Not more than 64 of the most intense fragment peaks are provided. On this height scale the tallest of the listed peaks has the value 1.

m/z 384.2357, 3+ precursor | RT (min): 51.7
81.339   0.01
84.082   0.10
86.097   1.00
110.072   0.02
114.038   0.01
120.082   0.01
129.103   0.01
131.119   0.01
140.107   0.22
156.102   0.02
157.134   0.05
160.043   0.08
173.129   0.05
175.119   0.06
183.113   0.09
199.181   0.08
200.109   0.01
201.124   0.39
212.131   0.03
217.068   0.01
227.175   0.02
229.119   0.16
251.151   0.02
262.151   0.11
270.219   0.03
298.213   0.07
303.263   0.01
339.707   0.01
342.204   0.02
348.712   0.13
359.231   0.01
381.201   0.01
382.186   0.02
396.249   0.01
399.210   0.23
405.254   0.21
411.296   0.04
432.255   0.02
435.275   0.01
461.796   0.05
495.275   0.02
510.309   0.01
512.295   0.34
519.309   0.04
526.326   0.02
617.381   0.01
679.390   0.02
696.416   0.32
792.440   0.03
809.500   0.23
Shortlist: {"LDILK(+56.03)IHSR": 0.90}
Modifications: propionylation on K5
Molecular formula: C52H91N15O14
Calculated monoisotopic mass: 1149.6870 Da
Backbone bonds with an ion: 8 of 8
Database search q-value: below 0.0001
Precursor neutral mass: 1149.685 Da
Residues the ladder does not order: none
Interpreted peaks:
  86.10 imm(L/I)
  110.07 imm(H)
  175.12 y1
  199.18 int(IL-CO)
  200.11 y3(2+)
  201.12 a2
  227.18 int(IL)
  229.12 b2
  251.15 int(IH)
  262.15 y2
  270.22 int(LK(+56.03)-CO)
  298.21 int(LK(+56.03))
  339.71 y5-H2O(2+)
  342.20 b3
  348.71 y5(2+)
  381.20 y3-H2O
  382.19 y3-NH3
  396.25 y6-H2O(2+)
  399.21 y3
  405.25 y6(2+)
  411.30 int(ILK(+56.03))
  435.28 int(K(+56.03)IH)
  461.80 y7(2+)
  510.31 y8-H2O(2+)
  512.30 y4
  519.31 y8(2+)
  526.33 int(DILK(+56.03))
  679.39 y5-NH3
  696.42 y5
  809.50 y6

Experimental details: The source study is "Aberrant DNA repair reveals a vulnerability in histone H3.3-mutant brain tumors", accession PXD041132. Sample source (organism): Homo sapiens. Recorded for this sample: strain: U2OS; material: cells (histone gel bands from total extract). Enzymatic digestion was performed using trypsin. Measured on Q Exactive HF (HCD).